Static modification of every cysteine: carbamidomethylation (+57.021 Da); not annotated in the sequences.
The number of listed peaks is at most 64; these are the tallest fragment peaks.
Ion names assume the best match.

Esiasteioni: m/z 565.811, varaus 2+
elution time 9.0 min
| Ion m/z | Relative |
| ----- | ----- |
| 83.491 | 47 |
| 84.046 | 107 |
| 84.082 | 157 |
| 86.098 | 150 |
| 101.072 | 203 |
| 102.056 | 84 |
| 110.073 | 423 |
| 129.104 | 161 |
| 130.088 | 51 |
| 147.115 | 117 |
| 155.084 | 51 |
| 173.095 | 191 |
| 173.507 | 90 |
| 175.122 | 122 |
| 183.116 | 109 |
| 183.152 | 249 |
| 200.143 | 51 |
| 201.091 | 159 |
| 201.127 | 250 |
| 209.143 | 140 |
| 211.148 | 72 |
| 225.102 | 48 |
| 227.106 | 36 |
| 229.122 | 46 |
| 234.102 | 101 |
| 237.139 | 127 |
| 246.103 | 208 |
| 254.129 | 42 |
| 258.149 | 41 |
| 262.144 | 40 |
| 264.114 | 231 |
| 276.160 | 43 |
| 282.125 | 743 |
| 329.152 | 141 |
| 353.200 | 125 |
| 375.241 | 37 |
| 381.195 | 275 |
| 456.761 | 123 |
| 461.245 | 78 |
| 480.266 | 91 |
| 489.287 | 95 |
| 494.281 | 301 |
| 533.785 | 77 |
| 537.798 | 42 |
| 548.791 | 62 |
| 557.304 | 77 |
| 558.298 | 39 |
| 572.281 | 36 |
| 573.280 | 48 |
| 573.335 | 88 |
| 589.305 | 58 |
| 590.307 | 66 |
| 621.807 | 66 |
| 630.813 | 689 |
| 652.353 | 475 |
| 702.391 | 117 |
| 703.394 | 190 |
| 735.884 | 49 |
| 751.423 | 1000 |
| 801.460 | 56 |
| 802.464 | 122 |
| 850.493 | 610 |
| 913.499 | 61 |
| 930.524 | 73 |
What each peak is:
* 84.082 = immonium K-17
* 86.098 = immonium L/I
* 130.088 = y1-17
* 147.115 = y1
* 227.106 = b2-17
* 262.144 = y2
* 557.304 = p-17(2+)
* 558.298 = b5
* 573.335 = y5
Leading candidate: KDTNVPTLDK 90%
Molecular formula: C48H83N13O18 | Calculated mass: 1129.5979 Da | Protein's organism: Saccharomyces cerevisiae | Precursor neutral mass: 1129.607 Da

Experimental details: The sample was sourced from Saccharomyces cerevisiae. Yeast OrthoRep populations carrying the Arabidopsis methionine synthases AtMS1 or AtMS2 were continuously evolved under rising selenomethionine in methionine-free medium. Label-free untargeted proteomics compared evolved with unevolved (starter) populations of each enzyme to assess target enzyme abundance and host methionine metabolic adaptation. Conditions of this sample: method: nano C18 LC, Orbitrap Fusion DDA, label-free. Peptides were generated by digestion with trypsin. Fragmentation: HCD.